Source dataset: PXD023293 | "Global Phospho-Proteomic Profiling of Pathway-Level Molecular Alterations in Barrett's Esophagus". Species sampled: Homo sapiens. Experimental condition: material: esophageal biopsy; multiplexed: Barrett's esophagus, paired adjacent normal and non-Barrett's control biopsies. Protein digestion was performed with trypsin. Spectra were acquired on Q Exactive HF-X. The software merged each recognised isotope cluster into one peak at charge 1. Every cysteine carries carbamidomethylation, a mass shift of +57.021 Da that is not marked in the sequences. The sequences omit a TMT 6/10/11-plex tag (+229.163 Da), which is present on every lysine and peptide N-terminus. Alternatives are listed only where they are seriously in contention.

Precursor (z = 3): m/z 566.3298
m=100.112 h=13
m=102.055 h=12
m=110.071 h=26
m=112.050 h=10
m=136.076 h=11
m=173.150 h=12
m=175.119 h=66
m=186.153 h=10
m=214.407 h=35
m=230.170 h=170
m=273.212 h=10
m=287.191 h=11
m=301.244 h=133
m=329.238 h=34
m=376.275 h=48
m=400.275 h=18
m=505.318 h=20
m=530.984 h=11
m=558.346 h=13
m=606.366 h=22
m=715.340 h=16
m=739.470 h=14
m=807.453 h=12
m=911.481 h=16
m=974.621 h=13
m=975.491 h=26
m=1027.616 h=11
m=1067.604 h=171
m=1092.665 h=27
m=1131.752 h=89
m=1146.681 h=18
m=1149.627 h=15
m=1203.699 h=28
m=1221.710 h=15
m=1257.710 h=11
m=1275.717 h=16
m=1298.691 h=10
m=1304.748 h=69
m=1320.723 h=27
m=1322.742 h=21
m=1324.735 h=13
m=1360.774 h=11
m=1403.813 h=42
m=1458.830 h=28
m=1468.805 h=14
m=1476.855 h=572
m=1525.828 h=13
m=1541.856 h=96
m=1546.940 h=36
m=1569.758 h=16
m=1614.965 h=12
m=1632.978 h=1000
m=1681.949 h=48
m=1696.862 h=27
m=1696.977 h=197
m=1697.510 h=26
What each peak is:
- y1 +K, 376.28
- y2 +E, 505.32
- y3 +T, 606.37
- y5 +KE, 1092.67
- y6 +E, 1221.71
- b1 +V, 329.24
- y6-18, 1203.70
- y7-64, 1304.75
- b5-64, 1027.62
- b7-64, 1257.71
- a1, 301.24
- p, 1696.98
- immonium E, 102.06
- tag ion, 230.17
Candidates: {"VM(+15.99)EKETEK": "highly likely, 90%"}
Modified residues: oxidation on M2
Formula: C65[13C]12H132N13[15N]3O23S
Monoisotopic mass: 1695.9686 Da
Precursor mass error: -0.6 ppm
Cleavages seen: 6 of 7
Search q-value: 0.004
Stretches of unproven order: K4-E5